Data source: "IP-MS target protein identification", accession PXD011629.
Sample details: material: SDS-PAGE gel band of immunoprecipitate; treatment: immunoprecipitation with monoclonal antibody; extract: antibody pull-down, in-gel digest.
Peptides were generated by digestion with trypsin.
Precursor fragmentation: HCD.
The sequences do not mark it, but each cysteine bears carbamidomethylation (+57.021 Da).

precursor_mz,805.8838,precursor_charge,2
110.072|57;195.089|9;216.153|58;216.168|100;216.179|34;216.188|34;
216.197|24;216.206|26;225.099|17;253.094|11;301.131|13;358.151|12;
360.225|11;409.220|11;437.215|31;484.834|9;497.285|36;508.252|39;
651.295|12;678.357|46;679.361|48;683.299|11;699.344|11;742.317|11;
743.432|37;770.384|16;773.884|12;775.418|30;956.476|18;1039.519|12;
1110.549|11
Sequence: ALDHAM(ox)SVASDHNVK - very strong, 99%
Calculated mass: 1609.7519 Da; Error: +0.7 ppm; Share of listed intensity explained: 36%; Cleavages seen: 9 of 14; Taxon: Homo sapiens; Order taken from the database: A1-H4, S10-D11, V14-K15
Peaks accounted for: 110.072 [imm. H] | 360.225 [y3] | 409.220 [a4] | 437.215 [b4] | 497.285 [y4] | 508.252 [b5] | 683.299 [b13 2+] | 699.344 [y6] | 742.317 [b7] | 770.384 [y7] | 773.884 [precursor-CH4SO 2+] | 956.476 [y9] | 1039.519 [y10-CH4SO] | 1110.549 [y11-CH4SO]